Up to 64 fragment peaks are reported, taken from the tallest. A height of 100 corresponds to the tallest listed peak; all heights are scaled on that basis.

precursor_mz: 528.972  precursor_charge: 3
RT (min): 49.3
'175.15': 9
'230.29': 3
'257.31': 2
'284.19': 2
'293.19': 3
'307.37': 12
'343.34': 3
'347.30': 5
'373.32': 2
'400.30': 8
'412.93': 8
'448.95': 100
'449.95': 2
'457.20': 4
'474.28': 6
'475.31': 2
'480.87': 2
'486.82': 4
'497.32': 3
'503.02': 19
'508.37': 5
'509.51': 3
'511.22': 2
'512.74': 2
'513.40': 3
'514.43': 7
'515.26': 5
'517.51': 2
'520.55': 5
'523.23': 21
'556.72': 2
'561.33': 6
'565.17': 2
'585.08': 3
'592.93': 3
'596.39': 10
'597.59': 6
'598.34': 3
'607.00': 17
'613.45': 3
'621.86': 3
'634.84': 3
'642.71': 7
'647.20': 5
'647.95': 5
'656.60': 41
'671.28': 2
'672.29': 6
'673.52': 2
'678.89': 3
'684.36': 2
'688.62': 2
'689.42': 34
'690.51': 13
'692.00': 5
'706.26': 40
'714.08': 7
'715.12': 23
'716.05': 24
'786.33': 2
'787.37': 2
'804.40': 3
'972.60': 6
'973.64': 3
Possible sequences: {"[TMT6plex]-LNRPADQSTVVR": "confident"}
Theoretical neutral mass: 1583.8946 Da
Intensity explained: 61%
Bond coverage: 9 of 11
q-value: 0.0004
Protein's organism: Paratrimastix pyriformis
Measured neutral mass: 1583.894 Da
Peak assignments: 175.15 = y1 | 373.32 = y3 | 474.28 = y4 | 561.33 = y5 | 689.42 = y6 | 804.40 = y7 | 972.60 = y9 | 486.82 = y9(2+) | 621.86 = y11(2+) | 343.34 = b1 | 613.45 = b3 | 307.37 = b3(2+) | 448.95 = b6(2+) | 607.00 = b9(2+) | 656.60 = b10(2+) | 706.26 = b11(2+) | 596.39 = b3-NH3 | 523.23 = precursor-H2O(3+) | 475.31 = y4 M+1 | 690.51 = y6 M+1 | 973.64 = y9 M+1

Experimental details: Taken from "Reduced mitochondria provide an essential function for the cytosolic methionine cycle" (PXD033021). Sampled organism(s): Paratrimastix pyriformis. Sample conditions: material: cells; tmt channels: differential centrifugation subcellular fractions (LOPIT). The proteins had been digested by trypsin. Instrument: Orbitrap Fusion (fragmentation by CID). Expect fragment mass errors of up to 0.5 m/z.